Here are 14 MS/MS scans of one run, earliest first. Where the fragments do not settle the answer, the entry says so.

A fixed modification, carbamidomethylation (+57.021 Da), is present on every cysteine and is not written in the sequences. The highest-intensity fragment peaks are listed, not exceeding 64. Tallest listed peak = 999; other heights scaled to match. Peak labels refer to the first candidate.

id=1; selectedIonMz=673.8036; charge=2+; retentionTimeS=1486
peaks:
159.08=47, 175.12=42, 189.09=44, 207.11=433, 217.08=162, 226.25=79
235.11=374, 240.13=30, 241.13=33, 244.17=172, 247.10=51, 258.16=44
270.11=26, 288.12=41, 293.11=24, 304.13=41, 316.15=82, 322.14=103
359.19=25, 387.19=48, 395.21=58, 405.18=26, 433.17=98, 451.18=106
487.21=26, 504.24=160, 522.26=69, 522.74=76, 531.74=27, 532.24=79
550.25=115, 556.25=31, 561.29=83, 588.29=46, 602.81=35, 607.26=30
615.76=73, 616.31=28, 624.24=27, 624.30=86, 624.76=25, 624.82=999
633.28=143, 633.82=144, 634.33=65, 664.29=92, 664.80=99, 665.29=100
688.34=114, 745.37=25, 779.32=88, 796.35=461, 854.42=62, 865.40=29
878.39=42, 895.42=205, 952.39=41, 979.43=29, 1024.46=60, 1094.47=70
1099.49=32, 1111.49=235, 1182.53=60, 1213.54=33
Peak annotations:
* 247.10 = y2 +NN
* 504.24 = y4 +KE
* 633.28 = y5 +E
* 796.35 = y6 +Y
* 895.42 = y7 +V
* 1024.46 = y8 +E
* 1111.49 = y9 +S
* 556.25 = y9^2+
* 1182.53 = y10 +A
* 235.11 = b2 +YA
* 322.14 = b3 +S
* 451.18 = b4 +E
* 550.25 = b5 +V
* 1099.49 = b9
* 1213.54 = b10 +N
* 487.21 = y4-NH3
* 779.32 = y6-NH3
* 878.39 = y7-NH3
* 1094.47 = y9-NH3
* 304.13 = b3-H2O
* 433.17 = b4-H2O
* 532.24 = b5-H2O
* 207.11 = a2
* 522.26 = a5
* 664.29 = precursor-H2O^2+
* 159.08 = int. AS
* 189.09 = int. SE-CO
* 217.08 = int. SE
* 270.11 = int. ASE-H2O
* 288.12 = int. ASE
* 293.11 = int. YE
* 316.15 = int. SEV
* 387.19 = int. EKE
* 664.80 = precursor-H2O^2+ isotope
* 665.29 = precursor-H2O^2+ 2nd isotope
ID: YASEVYEKENN as its M+1 isotope, probability 90%
Formula: C58H84N14O23 | Observed mass: 1345.593 Da (M+1 peak)

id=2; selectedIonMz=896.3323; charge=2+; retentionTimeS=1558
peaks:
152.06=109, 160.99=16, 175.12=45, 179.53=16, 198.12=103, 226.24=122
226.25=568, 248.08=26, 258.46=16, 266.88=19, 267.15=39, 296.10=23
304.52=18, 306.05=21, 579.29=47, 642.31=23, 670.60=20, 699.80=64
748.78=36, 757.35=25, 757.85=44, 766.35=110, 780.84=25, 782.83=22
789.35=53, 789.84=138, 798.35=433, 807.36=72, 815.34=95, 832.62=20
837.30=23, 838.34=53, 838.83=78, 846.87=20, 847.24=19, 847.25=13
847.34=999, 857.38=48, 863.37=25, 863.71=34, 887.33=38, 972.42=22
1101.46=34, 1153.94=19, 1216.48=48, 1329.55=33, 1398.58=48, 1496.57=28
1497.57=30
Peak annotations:
* 175.12 = y1 +R
* 579.29 = y4 +M[+15.9949]KE
* 857.38 = y6 +YD
* 972.42 = y7 +D
* 1101.46 = y8 +E
* 1216.48 = y9 +D
* 1329.55 = y10 +L
* 1496.57 = y11 +S[+79.9663]
* 748.78 = y11^2+
* 296.10 = b2 +S[+79.9663]K
* 1398.58 = y11-H3PO4
* 699.80 = y11-H3PO4^2+
* 198.12 = b2-H3PO4
* 837.30 = b7-H3PO4
* 847.34 = precursor-H3PO4^2+
* 887.33 = precursor-H2O^2+
* 1497.57 = y11 isotope
ID: S[+79.9663]KS[+79.9663]LDEDYDM[+15.9949]KER, probability 99%
Formula: C66H108N18O34P2S | Mass error: +1.6 ppm | Observed mass: 1790.650 Da

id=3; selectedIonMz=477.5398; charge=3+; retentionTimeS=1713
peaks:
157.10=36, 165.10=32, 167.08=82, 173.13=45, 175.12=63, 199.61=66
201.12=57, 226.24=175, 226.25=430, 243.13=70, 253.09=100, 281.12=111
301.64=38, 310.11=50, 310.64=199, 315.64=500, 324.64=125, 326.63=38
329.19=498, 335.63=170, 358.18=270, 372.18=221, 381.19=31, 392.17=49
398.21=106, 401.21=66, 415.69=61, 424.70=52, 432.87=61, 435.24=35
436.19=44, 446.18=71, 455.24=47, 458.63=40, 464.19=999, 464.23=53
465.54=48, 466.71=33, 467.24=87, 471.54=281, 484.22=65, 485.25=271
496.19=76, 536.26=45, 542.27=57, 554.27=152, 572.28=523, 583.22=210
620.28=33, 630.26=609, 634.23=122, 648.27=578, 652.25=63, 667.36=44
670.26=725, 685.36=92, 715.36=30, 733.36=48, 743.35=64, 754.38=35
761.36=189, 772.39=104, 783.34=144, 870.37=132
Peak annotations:
* 175.12 = y1 +R
* 329.19 = y3 +PG
* 165.10 = y3^2+
* 496.19 = y4 +S[+79.9663]
* 583.22 = y5 +S
* 670.26 = y6 +S
* 335.63 = y6^2+
* 783.34 = y7 +L
* 392.17 = y7^2+
* 870.37 = y8 +S
* 484.22 = y9^2+ +P
* 253.09 = b2 +HD
* 310.11 = b3 +G
* 464.19 = b5 +PG
* 281.12 = b6^2+ +P
* 648.27 = b7 +S
* 324.64 = b7^2+
* 761.36 = b8 +L
* 424.70 = b9^2+ +S
* 398.21 = y4-H3PO4
* 199.61 = y4-H3PO4^2+
* 485.25 = y5-H3PO4
* 243.13 = y5-H3PO4^2+
* 572.28 = y6-H3PO4
* 652.25 = y6-H2O
* 326.63 = y6-H2O^2+
* 685.36 = y7-H3PO4
* 772.39 = y8-H3PO4
* 446.18 = b5-H2O
* 630.26 = b7-H2O
* 315.64 = b7-H2O^2+
* 743.35 = b8-H2O
* 372.18 = b8-H2O^2+
* 415.69 = b9-H2O^2+
* 436.19 = a5
* 733.36 = a8
* 471.54 = precursor-H2O^3+
* 173.13 = int. SL-CO
* 201.12 = int. SL
ID: HDGPGPSLSSS[+79.9663]PGR, probability 99%
Formula: C55H88N19O24P | Mass error: -0.8 ppm | Observed mass: 1429.598 Da

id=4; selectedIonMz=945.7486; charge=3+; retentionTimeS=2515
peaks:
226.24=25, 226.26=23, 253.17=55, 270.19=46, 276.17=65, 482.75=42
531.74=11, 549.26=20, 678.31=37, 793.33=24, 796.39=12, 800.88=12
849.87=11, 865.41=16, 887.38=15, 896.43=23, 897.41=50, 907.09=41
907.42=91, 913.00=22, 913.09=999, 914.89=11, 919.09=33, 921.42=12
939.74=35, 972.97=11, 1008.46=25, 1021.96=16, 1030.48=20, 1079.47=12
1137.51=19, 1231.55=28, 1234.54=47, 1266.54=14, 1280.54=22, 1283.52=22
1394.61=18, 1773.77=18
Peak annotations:
* 276.17 = y2 +TR
* 549.26 = y5 +SGE
* 678.31 = y6 +E
* 793.33 = y7 +D
* 921.42 = y8 +K
* 1008.46 = y9 +S
* 1137.51 = y10 +E
* 1266.54 = y11 +E
* 1394.61 = y13 +GA
* 1773.77 = y16 +MTF
* 887.38 = y16^2+
* 1283.52 = y23^2+
* 270.19 = b2 +IR
* 531.74 = b9^2+
* 849.87 = b15^2+
* 1021.96 = b18^2+ +ESK
* 1079.47 = b19^2+ +D
* 1280.54 = b23^2+
* 1234.54 = y23-H3PO4^2+
* 253.17 = b2-NH3
* 482.75 = b9-H3PO4^2+
* 800.88 = b15-H3PO4^2+
* 865.41 = b16-H3PO4^2+
* 972.97 = b18-H3PO4^2+
* 1030.48 = b19-H3PO4^2+
* 1231.55 = b23-H3PO4^2+
* 913.09 = precursor-H3PO4^3+
* 939.74 = precursor-H2O^3+
ID: IRPAGS[+79.9663]REDMTFGAEESKDESGETR, probability 90%
Formula: C111H180N35O48PS | Mass error: +2.2 ppm | Observed mass: 2834.224 Da

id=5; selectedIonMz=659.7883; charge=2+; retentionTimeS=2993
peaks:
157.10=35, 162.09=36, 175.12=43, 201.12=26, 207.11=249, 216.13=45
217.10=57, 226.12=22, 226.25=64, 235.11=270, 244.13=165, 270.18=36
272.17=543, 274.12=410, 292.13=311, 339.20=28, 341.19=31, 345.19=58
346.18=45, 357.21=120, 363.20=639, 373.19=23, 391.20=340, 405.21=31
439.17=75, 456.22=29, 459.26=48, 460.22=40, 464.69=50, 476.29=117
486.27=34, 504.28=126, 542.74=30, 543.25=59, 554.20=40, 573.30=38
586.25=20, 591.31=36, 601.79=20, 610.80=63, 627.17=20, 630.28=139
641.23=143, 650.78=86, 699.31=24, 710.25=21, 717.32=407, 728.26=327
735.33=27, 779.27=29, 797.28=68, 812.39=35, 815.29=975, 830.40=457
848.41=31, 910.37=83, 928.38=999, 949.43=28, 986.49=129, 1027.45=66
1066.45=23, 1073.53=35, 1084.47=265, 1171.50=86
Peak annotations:
* 175.12 = y1 +R
* 272.17 = y2 +P
* 439.17 = y3 +S[+79.9663]
* 554.20 = y4 +D
* 641.23 = y5 +S
* 728.26 = y6 +S
* 815.29 = y7 +S
* 928.38 = y8 +L
* 464.69 = y8^2+
* 1027.45 = y9 +V
* 1084.47 = y10 +G
* 542.74 = y10^2+
* 1171.50 = y11 +S
* 586.25 = y11^2+
* 235.11 = b2 +FS
* 292.13 = b3 +G
* 391.20 = b4 +V
* 504.28 = b5 +L
* 591.31 = b6 +S
* 341.19 = y3-H3PO4
* 456.22 = y4-H3PO4
* 543.25 = y5-H3PO4
* 630.28 = y6-H3PO4
* 710.25 = y6-H2O
* 717.32 = y7-H3PO4
* 797.28 = y7-H2O
* 830.40 = y8-H3PO4
* 910.37 = y8-H2O
* 986.49 = y10-H3PO4
* 1066.45 = y10-H2O
* 1073.53 = y11-H3PO4
* 217.10 = b2-H2O
* 274.12 = b3-H2O
* 373.19 = b4-H2O
* 486.27 = b5-H2O
* 573.30 = b6-H2O
* 949.43 = b10-H3PO4
* 207.11 = a2
* 363.20 = a4
* 476.29 = a5
* 610.80 = precursor-H3PO4^2+
* 650.78 = precursor-H2O^2+
* 157.10 = int. GV
* 201.12 = int. LS
* 226.12 = int. SGV-H2O
* 244.13 = int. SGV
* 270.18 = int. GVL
* 357.21 = int. SGVL
ID: FSGVLSSSDS[+79.9663]PR, probability 99%
Formula: C52H84N15O23P | Mass error: +1.4 ppm | Observed mass: 1317.562 Da

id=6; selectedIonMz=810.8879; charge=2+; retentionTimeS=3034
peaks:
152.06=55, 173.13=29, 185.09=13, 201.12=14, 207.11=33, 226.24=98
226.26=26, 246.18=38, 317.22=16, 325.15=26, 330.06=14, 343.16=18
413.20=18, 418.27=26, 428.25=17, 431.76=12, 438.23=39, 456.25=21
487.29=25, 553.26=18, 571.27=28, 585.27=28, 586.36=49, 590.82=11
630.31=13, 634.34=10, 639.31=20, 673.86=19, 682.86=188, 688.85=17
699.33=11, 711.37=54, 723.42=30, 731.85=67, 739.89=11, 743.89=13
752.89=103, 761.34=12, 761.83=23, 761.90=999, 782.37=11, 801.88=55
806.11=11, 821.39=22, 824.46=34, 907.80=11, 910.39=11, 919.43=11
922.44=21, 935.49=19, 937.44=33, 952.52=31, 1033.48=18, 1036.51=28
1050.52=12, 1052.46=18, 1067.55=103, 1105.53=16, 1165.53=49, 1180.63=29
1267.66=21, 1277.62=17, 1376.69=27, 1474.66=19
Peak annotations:
* 246.18 = y2 +VK
* 317.22 = y3 +A
* 418.27 = y4 +T
* 585.27 = y5 +S[+79.9663]
* 821.39 = y7 +HV
* 922.44 = y8 +T
* 1165.53 = y10 +DQ
* 731.85 = y13^2+ +PSL
* 343.16 = b4
* 456.25 = b5 +L
* 571.27 = b6 +D
* 699.33 = b7 +Q
* 937.44 = b9 +TH
* 1036.51 = b10 +V
* 1474.66 = b14
* 487.29 = y5-H3PO4
* 586.36 = y6-H3PO4
* 723.42 = y7-H3PO4
* 824.46 = y8-H3PO4
* 952.52 = y9-H3PO4
* 1033.48 = y9-NH3
* 1067.55 = y10-H3PO4
* 1180.63 = y11-H3PO4
* 590.82 = y11-H3PO4^2+
* 1267.66 = y12-H3PO4
* 634.34 = y12-H3PO4^2+
* 682.86 = y13-H3PO4^2+
* 711.37 = y14-H3PO4^2+
* 325.15 = b4-H2O
* 438.23 = b5-H2O
* 553.26 = b6-H2O
* 782.37 = b8-H2O
* 919.43 = b9-H2O
* 1105.53 = b11-H3PO4
* 1277.62 = b13-H3PO4
* 639.31 = b13-H3PO4^2+
* 1376.69 = b14-H3PO4
* 688.85 = b14-H3PO4^2+
* 428.25 = a5
* 761.90 = precursor-H3PO4^2+
* 801.88 = precursor-H2O^2+
* 173.13 = int. SL-CO
* 185.09 = int. PS
* 201.12 = int. SL
* 413.20 = int. PSLD
ID: TGPSLDQTHVS[+79.9663]TAVK, probability 95%
Formula: C65H110N19O27P | Mass error: +3.5 ppm | Observed mass: 1619.761 Da

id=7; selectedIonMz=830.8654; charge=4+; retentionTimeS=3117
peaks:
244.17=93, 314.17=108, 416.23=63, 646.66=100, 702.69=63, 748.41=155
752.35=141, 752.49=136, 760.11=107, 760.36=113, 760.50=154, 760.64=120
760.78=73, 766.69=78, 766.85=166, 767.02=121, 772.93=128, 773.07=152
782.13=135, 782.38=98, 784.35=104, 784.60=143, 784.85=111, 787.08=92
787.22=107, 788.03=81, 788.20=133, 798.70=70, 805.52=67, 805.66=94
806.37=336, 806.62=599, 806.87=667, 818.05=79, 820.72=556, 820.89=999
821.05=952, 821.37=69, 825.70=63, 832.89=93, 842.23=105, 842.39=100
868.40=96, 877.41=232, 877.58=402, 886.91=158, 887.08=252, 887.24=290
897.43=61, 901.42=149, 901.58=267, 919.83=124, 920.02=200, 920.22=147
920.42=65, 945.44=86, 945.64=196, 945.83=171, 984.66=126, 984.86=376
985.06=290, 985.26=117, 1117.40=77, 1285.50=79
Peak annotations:
* 748.41 = y6
* 646.66 = y16^3+
* 784.35 = y26^4+
* 1117.40 = b10
* 416.23 = y7-H3PO4^2+
* 1285.50 = b12-H3PO4
* 806.37 = precursor-H3PO4^4+
* 784.60 = y26^4+ isotope
* 784.85 = y26^4+ 2nd isotope
* 806.62 = precursor-H3PO4^4+ isotope
* 806.87 = precursor-H3PO4^4+ 2nd isotope
ID: ADQRGDEDDDVS[+79.9663]PRPFGTQPKT[+79.9663]PEHPLR, probability 55%
Observed mass: 3319.432 Da

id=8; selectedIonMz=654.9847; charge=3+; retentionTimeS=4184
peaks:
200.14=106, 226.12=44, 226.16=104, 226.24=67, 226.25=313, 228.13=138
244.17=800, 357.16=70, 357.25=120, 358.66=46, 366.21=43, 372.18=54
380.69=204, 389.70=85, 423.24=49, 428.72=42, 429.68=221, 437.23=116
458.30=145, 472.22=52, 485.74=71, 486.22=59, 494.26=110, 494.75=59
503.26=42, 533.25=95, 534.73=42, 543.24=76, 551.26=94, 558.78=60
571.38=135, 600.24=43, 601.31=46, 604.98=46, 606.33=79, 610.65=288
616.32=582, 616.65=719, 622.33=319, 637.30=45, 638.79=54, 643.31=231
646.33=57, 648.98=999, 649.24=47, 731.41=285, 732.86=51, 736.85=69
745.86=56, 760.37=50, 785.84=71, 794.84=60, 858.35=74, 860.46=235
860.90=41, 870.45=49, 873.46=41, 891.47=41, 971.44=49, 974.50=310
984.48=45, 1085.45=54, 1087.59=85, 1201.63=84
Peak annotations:
* 244.17 = y2 +PK
* 357.25 = y3 +L
* 458.30 = y4 +T
* 571.38 = y5 +L
* 731.41 = y6 +C
* 366.21 = y6^2+
* 860.46 = y7 +E
* 974.50 = y8 +N
* 1087.59 = y9 +L
* 1201.63 = y10 +N
* 601.31 = y10^2+
* 226.16 = y2-H2O
* 551.26 = b5-H3PO4
* 858.35 = b7-H2O
* 389.70 = b7-H3PO4^2+
* 429.68 = b7-H2O^2+
* 891.47 = b8-H3PO4
* 971.44 = b8-H2O
* 486.22 = b8-H2O^2+
* 503.26 = b9-H3PO4^2+
* 543.24 = b9-H2O^2+
* 794.84 = b13-H2O^2+
* 622.33 = precursor-H3PO4^3+
* 648.98 = precursor-H2O^3+
* 200.14 = int. LN-CO
* 228.13 = int. LN
ID: ES[+79.9663]KSHLNLNECLTLPK, probability 55% / ESKS[+79.9663]HLNLNECLTLPK, probability 45%
These differ only in where the modification sits.
Protein match: T6D22.13 (At1g08050, Q9LN03) | Observed mass: 1961.932 Da

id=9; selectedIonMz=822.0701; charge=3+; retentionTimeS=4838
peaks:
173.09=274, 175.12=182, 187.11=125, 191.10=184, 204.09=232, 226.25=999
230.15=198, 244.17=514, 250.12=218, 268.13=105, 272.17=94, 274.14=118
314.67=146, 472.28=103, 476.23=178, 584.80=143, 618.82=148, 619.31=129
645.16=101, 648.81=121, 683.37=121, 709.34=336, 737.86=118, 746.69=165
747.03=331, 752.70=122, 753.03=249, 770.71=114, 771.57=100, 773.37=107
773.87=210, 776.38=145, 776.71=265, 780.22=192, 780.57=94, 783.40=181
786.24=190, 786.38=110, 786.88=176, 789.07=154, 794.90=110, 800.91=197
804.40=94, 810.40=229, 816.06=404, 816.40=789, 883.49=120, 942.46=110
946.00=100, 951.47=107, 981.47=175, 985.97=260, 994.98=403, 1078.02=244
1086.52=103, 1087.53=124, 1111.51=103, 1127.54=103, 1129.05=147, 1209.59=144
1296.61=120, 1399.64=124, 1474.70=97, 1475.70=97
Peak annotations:
* 191.10 = y2 +AT
* 476.23 = y5 +PST
* 584.80 = y12^2+
* 230.15 = b2 +TK
* 981.47 = b9
* 1296.61 = b12 +LDS
* 648.81 = b12^2+
* 951.47 = b18^2+
* 994.98 = b19^2+ +S
* 173.09 = y2-H2O
* 274.14 = y3-H2O
* 619.31 = y13-H2O^2+
* 683.37 = b7-H3PO4
* 883.49 = b9-H3PO4
* 800.91 = b15-H2O^2+
* 942.46 = b18-H2O^2+
* 946.00 = b19-H3PO4^2+
* 985.97 = b19-H2O^2+
* 1078.02 = b21-H2O^2+
* 816.06 = precursor-H2O^3+
* 816.40 = precursor-NH3^3+
ID: TKS[+79.9663]IEAASLLDSPPKPADSPSTAT, probability 75% / TKSIEAAS[+79.9663]LLDSPPKPADSPSTAT, probability 10%
These differ only in where the modification sits.
Observed mass: 2463.188 Da

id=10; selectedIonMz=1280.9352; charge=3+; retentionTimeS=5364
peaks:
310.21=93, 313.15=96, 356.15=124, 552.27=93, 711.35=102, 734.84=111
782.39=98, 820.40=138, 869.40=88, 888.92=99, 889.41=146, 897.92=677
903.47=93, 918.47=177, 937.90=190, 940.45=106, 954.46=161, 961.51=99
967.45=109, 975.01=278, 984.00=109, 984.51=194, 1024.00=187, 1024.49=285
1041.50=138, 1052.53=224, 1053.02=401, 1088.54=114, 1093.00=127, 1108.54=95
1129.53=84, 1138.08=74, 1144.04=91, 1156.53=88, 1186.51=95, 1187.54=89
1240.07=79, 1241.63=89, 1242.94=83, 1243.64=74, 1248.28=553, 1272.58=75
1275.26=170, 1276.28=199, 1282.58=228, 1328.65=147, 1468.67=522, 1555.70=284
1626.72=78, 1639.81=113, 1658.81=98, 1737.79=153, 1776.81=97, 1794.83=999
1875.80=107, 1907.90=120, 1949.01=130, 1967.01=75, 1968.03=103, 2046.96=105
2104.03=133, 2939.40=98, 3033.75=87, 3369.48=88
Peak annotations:
* 711.35 = y7
* 782.39 = y8 +A
* 940.45 = y10 +SA
* 1041.50 = y11 +T
* 1156.53 = y12 +D
* 1468.67 = y15 +PTN
* 734.84 = y15^2+
* 1555.70 = y16 +S
* 1626.72 = y17 +A
* 1794.83 = y19 +PA
* 897.92 = y19^2+
* 1907.90 = y20 +I
* 954.46 = y20^2+
* 2104.03 = y22 +PV
* 1052.53 = y22^2+
* 1658.81 = y32^2+
* 1186.51 = b9
* 1737.79 = b14
* 869.40 = b14^2+
* 967.45 = b16^2+ +PV
* 2046.96 = b17 +I
* 1024.00 = b17^2+
* 1776.81 = y19-H2O
* 888.92 = y19-H2O^2+
* 889.41 = y19-NH3^2+
* 313.15 = b3-H3PO4
* 1088.54 = b9-H3PO4
* 1639.81 = b14-H3PO4
* 820.40 = b14-H3PO4^2+
* 918.47 = b16-H3PO4^2+
* 1949.01 = b17-H3PO4
* 975.01 = b17-H3PO4^2+
* 1138.08 = b21-H3PO4^2+
* 1248.28 = precursor-H3PO4^3+
* 1275.26 = precursor-NH3^3+
* 310.21 = int. PVI
* 356.15 = int. PEE
* 552.27 = int. PEEPV
* 1024.49 = b17^2+ isotope
* 1053.02 = y22^2+ isotope
ID: S[+79.9663]KDNLYEQKPEEPVPVIPAASPTNDTSAAGSSFASR, probability 90%
Formula: C162H255N44O62P | Mass error: -1.4 ppm | Protein match: Probable ADP-ribosylation factor GTPase-activating protein AGD9 (AGD9, Q9FIQ0) | Observed mass: 3839.784 Da

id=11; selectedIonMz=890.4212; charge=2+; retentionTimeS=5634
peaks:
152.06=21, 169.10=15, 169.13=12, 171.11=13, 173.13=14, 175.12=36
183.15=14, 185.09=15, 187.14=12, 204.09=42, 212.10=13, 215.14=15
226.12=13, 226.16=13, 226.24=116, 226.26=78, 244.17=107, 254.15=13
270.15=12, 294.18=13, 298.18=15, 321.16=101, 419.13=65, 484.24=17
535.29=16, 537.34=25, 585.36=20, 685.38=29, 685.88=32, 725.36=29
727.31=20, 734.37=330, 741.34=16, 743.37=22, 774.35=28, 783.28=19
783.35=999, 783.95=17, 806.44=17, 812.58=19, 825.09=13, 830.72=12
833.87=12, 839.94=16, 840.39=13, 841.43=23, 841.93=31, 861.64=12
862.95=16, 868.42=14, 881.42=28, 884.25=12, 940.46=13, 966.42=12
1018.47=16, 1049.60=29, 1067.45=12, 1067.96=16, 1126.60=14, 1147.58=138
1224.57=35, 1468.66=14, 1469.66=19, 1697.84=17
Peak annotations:
* 244.17 = y2 +PK
* 727.31 = y7
* 840.39 = y8 +L
* 1147.58 = y11 +PPI
* 1468.66 = y14 +PGS[+79.9663]
* 783.35 = y15^2+ +P
* 833.87 = y16^2+ +T
* 215.14 = b2 +LT
* 940.46 = b9
* 226.16 = y2-H2O
* 1049.60 = y11-H3PO4
* 734.37 = y15-H3PO4^2+
* 774.35 = y15-H2O^2+
* 294.18 = b3-H2O
* 535.29 = b6-H3PO4
* 187.14 = a2
* 841.43 = precursor-H3PO4^2+
* 881.42 = precursor-H2O^2+
* 419.13 = int. PPGS[+79.9663]
* 841.93 = precursor-H3PO4^2+ isotope
* 1469.66 = y14 isotope
ID: LTPPGS[+79.9663]PPILSASGT[+79.9663]PK, probability 55% / LTPPGS[+79.9663]PPILSAS[+79.9663]GTPK, probability 20% / LTPPGS[+79.9663]PPILS[+79.9663]ASGTPK, probability 15%
These differ only in where the modification sits.
Observed mass: 1778.828 Da

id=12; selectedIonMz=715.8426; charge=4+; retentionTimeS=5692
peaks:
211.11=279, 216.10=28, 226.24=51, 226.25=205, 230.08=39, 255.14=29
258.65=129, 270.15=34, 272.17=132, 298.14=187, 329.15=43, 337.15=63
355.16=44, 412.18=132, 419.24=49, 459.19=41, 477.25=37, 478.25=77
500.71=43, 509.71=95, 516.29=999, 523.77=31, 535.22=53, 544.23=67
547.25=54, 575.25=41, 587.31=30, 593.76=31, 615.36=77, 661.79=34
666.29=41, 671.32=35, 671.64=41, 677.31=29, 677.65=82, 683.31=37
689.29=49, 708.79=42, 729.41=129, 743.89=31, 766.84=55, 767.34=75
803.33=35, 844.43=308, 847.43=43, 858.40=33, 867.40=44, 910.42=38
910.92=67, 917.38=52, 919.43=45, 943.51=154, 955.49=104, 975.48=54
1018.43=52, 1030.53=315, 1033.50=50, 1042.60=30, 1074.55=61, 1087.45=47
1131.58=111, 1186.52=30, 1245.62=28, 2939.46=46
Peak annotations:
* 477.25 = y4
* 847.43 = y7 +EQI
* 1033.50 = y9 +GE
* 975.48 = b9
* 1074.55 = b10 +V
* 587.31 = b11^2+ +V
ID: LGFDEGKDIVVSVM[+15.9949]SSM[+15.9949]GEEQICAVK, probability 60%
Observed mass: 2859.341 Da

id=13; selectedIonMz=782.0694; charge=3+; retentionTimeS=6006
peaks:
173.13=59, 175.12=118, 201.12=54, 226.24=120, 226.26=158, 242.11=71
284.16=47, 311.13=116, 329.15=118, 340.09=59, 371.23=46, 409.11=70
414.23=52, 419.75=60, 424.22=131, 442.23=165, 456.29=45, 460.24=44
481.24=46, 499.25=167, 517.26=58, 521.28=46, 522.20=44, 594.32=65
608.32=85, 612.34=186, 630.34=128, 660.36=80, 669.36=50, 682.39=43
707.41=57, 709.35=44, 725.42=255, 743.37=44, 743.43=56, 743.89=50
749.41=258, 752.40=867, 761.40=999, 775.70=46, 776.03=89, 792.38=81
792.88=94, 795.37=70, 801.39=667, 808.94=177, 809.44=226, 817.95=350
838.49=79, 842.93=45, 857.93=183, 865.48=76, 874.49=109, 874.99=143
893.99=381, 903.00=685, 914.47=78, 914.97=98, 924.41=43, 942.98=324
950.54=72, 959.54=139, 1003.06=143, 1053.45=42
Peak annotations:
* 175.12 = y1 +R
* 456.29 = y4 +IPA
* 682.39 = y6 +PE
* 838.49 = y7 +R
* 419.75 = y7^2+
* 709.35 = y12^2+
* 801.39 = y14^2+ +PS
* 857.93 = y15^2+ +L
* 914.47 = y16^2+ +L
* 942.98 = y17^2+ +G
* 460.24 = b5
* 517.26 = b6 +G
* 630.34 = b7 +L
* 743.43 = b8 +L
* 660.36 = y12-H3PO4^2+
* 752.40 = y14-H3PO4^2+
* 792.38 = y14-H2O^2+
* 808.94 = y15-H3PO4^2+
* 865.48 = y16-H3PO4^2+
* 893.99 = y17-H3PO4^2+
* 950.54 = y18-H3PO4^2+
* 242.11 = b3-H2O
* 329.15 = b4-H2O
* 442.23 = b5-H2O
* 499.25 = b6-H2O
* 612.34 = b7-H2O
* 725.42 = b8-H2O
* 749.41 = precursor-H3PO4^3+
* 173.13 = int. SL-CO
* 201.12 = int. SL
* 371.23 = int. SLGL
* 792.88 = y14-H2O^2+ isotope
* 809.44 = y15-H3PO4^2+ isotope
* 914.97 = y16^2+ isotope
ID: SATSLGLLPSPS[+79.9663]ISDRPEIPAR, probability 35% / SATSLGLLPSPSIS[+79.9663]DRPEIPAR, probability 30% / SATSLGLLPS[+79.9663]PSISDRPEIPAR, probability 20%
These differ only in where the modification sits.
Observed mass: 2343.186 Da

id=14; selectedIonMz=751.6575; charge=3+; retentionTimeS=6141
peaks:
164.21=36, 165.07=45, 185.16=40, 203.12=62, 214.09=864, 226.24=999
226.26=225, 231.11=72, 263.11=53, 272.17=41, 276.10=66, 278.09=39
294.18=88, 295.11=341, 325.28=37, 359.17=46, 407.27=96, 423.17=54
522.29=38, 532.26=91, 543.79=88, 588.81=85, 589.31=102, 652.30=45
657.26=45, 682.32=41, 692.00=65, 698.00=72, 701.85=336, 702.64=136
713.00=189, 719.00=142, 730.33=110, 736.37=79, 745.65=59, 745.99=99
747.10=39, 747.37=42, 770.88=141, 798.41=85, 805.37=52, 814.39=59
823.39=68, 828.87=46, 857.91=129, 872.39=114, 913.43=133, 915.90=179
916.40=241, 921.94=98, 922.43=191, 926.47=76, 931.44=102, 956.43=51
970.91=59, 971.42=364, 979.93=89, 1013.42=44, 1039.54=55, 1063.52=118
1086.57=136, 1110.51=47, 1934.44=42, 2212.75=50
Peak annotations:
* 294.18 = y2 +FK
* 407.27 = y3 +L
* 522.29 = y4 +D
* 798.41 = y6 +FE
* 926.47 = y7 +Q
* 1063.52 = y8 +H
* 532.26 = y8^2+
* 588.81 = y9^2+ +I
* 701.85 = y11^2+ +PE
* 828.87 = y13^2+ +SS[+79.9663]
* 872.39 = y14^2+ +S
* 915.90 = y15^2+ +S
* 979.93 = y16^2+ +Q
* 702.64 = y17^3+ +M[+15.9949]
* 295.11 = b2 +FM[+15.9949]
* 423.17 = b3 +Q
* 736.37 = y12-H3PO4^2+
* 823.39 = y14-H3PO4^2+
* 971.42 = y16-NH3^2+
* 231.11 = b2-CH4SO
* 359.17 = b3-CH4SO
* 719.00 = precursor-H3PO4^3+
* 730.33 = precursor-CH4SO^3+
* 745.65 = precursor-H2O^3+
* 745.99 = precursor-NH3^3+
* 589.31 = y9^2+ isotope
* 916.40 = y15^2+ isotope
ID: FM[+15.9949]QSSSS[+79.9663]PEIHQFEDLFK, probability 95%
Formula: C97H142N23O35PS | Mass error: +0.4 ppm | Protein match: CCT motif family protein (At4g27900, Q9SUE8) | Observed mass: 2251.951 Da

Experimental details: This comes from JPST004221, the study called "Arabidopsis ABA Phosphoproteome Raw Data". Derived from Arabidopsis thaliana. Recorded for this sample: strain: Col-0; genotype: wild type; material: shoot; treatment: abscisic acid (ABA); dose: 50 µM; time: 90 min; extract: phosphopeptide enrichment (HAMMOC). The digesting enzyme was trypsin. Instrument = Q Exactive; fragmentation = HCD.